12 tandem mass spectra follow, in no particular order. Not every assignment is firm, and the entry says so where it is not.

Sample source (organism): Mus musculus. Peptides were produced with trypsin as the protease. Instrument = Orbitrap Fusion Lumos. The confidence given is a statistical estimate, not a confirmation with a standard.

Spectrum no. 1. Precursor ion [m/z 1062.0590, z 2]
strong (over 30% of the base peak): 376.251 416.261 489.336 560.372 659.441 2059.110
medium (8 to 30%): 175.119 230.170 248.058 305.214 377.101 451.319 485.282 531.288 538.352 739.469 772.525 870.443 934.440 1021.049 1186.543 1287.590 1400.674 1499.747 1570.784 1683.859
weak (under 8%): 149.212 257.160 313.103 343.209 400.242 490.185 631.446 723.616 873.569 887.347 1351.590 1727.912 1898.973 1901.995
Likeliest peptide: (tmtpro)-AIAVLTSGGDAQGM(ox)N(deam)AAVR
Assignment confidence: 0.99
Fragment matches: 175.12 = y(1) | 257.16 = y(2)-NH3 | 305.21 = tag ion | 376.25 = b(1) | 416.26 = y(4) | 489.34 = b(2) | 531.29 = y(5) | 560.37 = b(3) | 631.45 = a(4) | 659.44 = b(4) | 772.53 = b(5) | 870.44 = y(9)-CH4SO | 873.57 = b(6) | 934.44 = y(9) | 1186.54 = y(13)-CH4SO | 1287.59 = y(14)-CH4SO | 1351.59 = y(14) | 1400.67 = y(15)-CH4SO | 1499.75 = y(16)-CH4SO | 1570.78 = y(17)-CH4SO | 1683.86 = y(18)-CH4SO

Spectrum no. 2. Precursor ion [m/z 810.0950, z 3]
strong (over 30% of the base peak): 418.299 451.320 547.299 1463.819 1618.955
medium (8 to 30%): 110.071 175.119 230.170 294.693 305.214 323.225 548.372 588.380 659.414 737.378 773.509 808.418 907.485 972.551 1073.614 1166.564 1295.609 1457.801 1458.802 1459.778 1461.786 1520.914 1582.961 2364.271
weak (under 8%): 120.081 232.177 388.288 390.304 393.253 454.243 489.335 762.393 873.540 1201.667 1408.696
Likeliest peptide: (tmtpro)-VW(diox)DAVSGDELM(ox)TLAHK(tmtpro)
Assignment confidence: 0.85
Close rivals: other, probability 0.15
Fragment matches: 110.07 = immonium H | 294.69 = y(2)++ | 305.21 = tag ion | 451.32 = y(1) | 588.38 = y(2) | 659.41 = y(3) | 737.38 = b(3) | 808.42 = b(4) | 873.54 = y(5) | 907.49 = b(5) | 1166.56 = b(8) | 1295.61 = b(9) | 1408.70 = b(10) | 1457.80 = y(11)-CH4SO

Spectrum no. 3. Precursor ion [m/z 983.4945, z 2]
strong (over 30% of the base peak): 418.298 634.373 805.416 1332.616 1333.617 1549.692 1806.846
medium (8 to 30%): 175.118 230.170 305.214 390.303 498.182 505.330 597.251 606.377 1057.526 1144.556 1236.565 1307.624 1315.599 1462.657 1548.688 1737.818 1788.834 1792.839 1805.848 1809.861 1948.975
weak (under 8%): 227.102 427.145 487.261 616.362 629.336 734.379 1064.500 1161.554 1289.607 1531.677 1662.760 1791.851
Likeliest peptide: (tmtpro)-LSEPGNGSDAGAASTTAR
Assignment confidence: 0.90
Fragment matches: 175.12 = y(1) | 227.10 = internal EP | 305.21 = tag ion | 390.30 = a(1) | 418.30 = b(1) | 505.33 = b(2) | 606.38 = a(3) | 616.36 = b(3)-H2O | 634.37 = b(3) | 734.38 = y(8) | 805.42 = y(9) | 1064.50 = y(12) | 1315.60 = y(15)-NH3 | 1332.62 = y(15) | 1531.68 = y(17)-NH3 | 1548.69 = y(17) | 1791.85 = b(17)

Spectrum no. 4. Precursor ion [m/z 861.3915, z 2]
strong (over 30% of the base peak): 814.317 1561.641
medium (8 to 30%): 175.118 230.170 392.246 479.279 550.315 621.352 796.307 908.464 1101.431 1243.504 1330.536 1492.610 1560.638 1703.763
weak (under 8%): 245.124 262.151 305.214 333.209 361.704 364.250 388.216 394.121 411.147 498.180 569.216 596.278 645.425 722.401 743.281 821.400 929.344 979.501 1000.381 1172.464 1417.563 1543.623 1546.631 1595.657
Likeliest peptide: [+304.2071]-SSAATAN[+0.9840]ASSASC[+45.9877]SR
Assignment confidence: 0.90
Fragment matches: 175.12 = y(1) | 245.12 = y(2)-NH3 | 262.15 = y(2) | 305.21 = tag ion | 364.25 = a(1) | 392.25 = b(1) | 394.12 = y(3)-NH3 | 411.15 = y(3) | 479.28 = b(2) | 498.18 = y(4) | 550.32 = b(3) | 569.22 = y(5) | 621.35 = b(4) | 722.40 = b(5) | 743.28 = y(7) | 796.31 = y(8)-H2O | 814.32 = y(8) | 908.46 = b(7) | 929.34 = y(9) | 979.50 = b(8) | 1000.38 = y(10) | 1101.43 = y(11) | 1172.46 = y(12) | 1243.50 = y(13) | 1330.54 = y(14)

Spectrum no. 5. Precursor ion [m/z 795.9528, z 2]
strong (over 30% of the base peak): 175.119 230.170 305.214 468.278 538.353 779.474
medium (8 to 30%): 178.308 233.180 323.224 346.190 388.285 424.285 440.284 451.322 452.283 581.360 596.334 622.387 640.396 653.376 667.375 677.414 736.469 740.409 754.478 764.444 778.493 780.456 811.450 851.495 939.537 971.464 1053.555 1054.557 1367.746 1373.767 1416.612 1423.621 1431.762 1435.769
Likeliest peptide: (tmtpro)-YQAIASN(deam)SK(tmtpro)
Assignment confidence: 0.99
Fragment matches: 305.21 = tag ion | 440.28 = a(1) | 451.32 = y(1) | 468.28 = b(1) | 538.35 = y(2) | 596.33 = b(2) | 653.38 = y(3) | 667.38 = b(3) | 740.41 = y(4) | 780.46 = b(4) | 811.45 = y(5) | 851.50 = b(5) | 1053.56 = b(7)

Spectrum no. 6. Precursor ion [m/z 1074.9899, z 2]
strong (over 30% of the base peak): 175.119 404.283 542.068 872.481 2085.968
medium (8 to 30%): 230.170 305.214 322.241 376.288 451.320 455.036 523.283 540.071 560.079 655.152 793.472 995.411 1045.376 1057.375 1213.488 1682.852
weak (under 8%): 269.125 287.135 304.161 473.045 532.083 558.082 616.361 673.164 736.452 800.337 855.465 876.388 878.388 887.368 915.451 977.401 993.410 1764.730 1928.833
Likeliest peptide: [+304.2071]-W[+31.9898]C[+45.9877]QSM[+15.9949]QDPSASLLER
Assignment confidence: 0.40
Close rivals: other, probability 0.60
Fragment matches: 175.12 = y(1) | 287.14 = y(2)-NH3 | 304.16 = y(2) | 305.21 = tag ion | 523.28 = b(1) | 800.34 = b(3) | 872.48 = y(8) | 887.37 = b(4) | 1213.49 = b(7)-CH4SO

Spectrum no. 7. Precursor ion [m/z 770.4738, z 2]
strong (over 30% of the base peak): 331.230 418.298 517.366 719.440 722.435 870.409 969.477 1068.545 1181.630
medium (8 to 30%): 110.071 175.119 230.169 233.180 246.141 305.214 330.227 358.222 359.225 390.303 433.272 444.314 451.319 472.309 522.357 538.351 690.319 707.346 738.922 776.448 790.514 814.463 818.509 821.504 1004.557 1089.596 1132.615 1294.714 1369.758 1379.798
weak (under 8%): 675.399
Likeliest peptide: (tmtpro)-LVW(ox)VPSSK(tmtpro)
Assignment confidence: 0.90
Fragment matches: 305.21 = tag ion | 390.30 = a(1) | 418.30 = b(1) | 451.32 = y(1) | 517.37 = b(2) | 538.35 = y(2) | 719.44 = b(3) | 722.44 = y(4) | 790.51 = a(4) | 818.51 = b(4) | 821.50 = y(5)

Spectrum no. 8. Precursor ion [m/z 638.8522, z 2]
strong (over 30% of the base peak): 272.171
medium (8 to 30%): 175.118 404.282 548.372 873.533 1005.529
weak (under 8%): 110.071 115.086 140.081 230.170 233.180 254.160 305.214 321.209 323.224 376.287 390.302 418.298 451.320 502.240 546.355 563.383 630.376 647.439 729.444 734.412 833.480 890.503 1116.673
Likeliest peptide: (tmtpro)-LGYH(ox)VDPR
Assignment confidence: 0.55
Close rivals: other, probability 0.45
Fragment matches: 110.07 = immonium H | 175.12 = y(1) | 254.16 = y(2)-H2O | 272.17 = y(2) | 305.21 = tag ion | 390.30 = a(1) | 418.30 = b(1) | 890.50 = b(5) | 1005.53 = b(6)

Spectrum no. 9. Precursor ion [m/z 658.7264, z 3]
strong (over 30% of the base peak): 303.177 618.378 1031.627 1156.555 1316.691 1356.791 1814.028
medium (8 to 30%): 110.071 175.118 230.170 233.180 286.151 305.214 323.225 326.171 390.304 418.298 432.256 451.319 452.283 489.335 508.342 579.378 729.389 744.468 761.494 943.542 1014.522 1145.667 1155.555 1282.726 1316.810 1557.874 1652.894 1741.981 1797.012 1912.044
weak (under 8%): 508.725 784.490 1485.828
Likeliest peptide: (tmtpro)-LAEPLDAAQPGK(tmtpro)R
Assignment confidence: 0.99
Fragment matches: 175.12 = y(1) | 305.21 = tag ion | 326.17 = internal PLD | 390.30 = a(1) | 418.30 = b(1) | 489.34 = b(2) | 618.38 = b(3) | 744.47 = y(4)-NH3 | 761.49 = y(4) | 943.54 = b(6) | 1031.63 = y(7) | 1356.79 = y(10) | 1485.83 = y(11)

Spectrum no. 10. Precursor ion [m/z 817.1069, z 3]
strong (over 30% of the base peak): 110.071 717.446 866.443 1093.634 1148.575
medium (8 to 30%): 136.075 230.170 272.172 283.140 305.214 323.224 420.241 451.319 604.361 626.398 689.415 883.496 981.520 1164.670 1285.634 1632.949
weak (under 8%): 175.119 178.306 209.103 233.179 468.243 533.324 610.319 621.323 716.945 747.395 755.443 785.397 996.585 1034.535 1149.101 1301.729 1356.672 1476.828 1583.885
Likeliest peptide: [+304.2071]-N[+0.9840]LALC[+45.9877]PANHAPLQEAAVIPR
Assignment confidence: 0.90
Fragment matches: 110.07 = immonium H | 175.12 = y(1) | 209.10 = internal HA | 272.17 = y(2) | 283.14 = internal PAN | 305.21 = tag ion | 420.24 = b(1) | 468.24 = internal PLQE | 533.32 = b(2) | 604.36 = b(3) | 610.32 = internal PLQEAA | 626.40 = y(6) | 717.45 = b(4) | 755.44 = y(7) | 866.44 = b(5) | 883.50 = y(8) | 996.59 = y(9) | 1034.54 = b(7) | 1093.63 = y(10) | 1148.58 = b(8) | 1164.67 = y(11) | 1285.63 = b(9) | 1301.73 = y(12) | 1356.67 = b(10)

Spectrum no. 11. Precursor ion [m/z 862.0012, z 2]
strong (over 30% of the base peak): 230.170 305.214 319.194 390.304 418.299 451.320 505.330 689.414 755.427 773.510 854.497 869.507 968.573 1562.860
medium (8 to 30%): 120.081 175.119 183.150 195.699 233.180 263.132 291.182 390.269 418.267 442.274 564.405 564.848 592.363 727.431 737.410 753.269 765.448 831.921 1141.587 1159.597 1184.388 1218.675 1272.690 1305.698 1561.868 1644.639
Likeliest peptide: (tmtpro)-ISSYVSW(diox)IK(tmtpro)
Assignment confidence: 0.90
Fragment matches: 305.21 = tag ion | 390.30 = a(1) | 418.30 = b(1) | 451.32 = y(1) | 505.33 = b(2) | 564.41 = y(2) | 592.36 = b(3) | 727.43 = a(4) | 737.41 = b(4)-H2O | 755.43 = b(4) | 765.45 = y(3)-NH3 | 854.50 = b(5) | 869.51 = y(4) | 968.57 = y(5) | 1141.59 = b(7)-H2O | 1159.60 = b(7) | 1218.68 = y(7) | 1272.69 = b(8) | 1305.70 = y(8)

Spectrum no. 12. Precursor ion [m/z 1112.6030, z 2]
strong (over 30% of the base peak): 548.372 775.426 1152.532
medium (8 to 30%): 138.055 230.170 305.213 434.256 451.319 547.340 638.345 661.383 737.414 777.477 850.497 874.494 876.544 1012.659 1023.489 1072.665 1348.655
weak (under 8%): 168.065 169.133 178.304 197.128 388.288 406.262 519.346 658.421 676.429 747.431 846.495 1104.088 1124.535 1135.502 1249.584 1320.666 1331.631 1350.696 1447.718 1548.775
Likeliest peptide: [+304.2071]-ELNNVC[+45.9877]EPVVTQPK[+304.2071]
Assignment confidence: 0.90
Fragment matches: 169.13 = internal PV-CO | 197.13 = internal PV | 305.21 = tag ion | 406.26 = a(1) | 434.26 = b(1) | 451.32 = y(1) | 519.35 = a(2) | 547.34 = b(2) | 548.37 = y(2) | 658.42 = y(3)-H2O | 661.38 = b(3) | 676.43 = y(3) | 747.43 = a(4) | 775.43 = b(4) | 777.48 = y(4) | 846.50 = a(5) | 874.49 = b(5) | 876.54 = y(5) | 1023.49 = b(6) | 1072.67 = y(7) | 1104.09 = precursor-NH3++ | 1124.54 = a(7) | 1135.50 = b(7)-NH3 | 1152.53 = b(7) | 1249.58 = b(8) | 1320.67 = a(9) | 1331.63 = b(9)-NH3 | 1348.66 = b(9) | 1350.70 = y(9) | 1447.72 = b(10) | 1548.78 = b(11)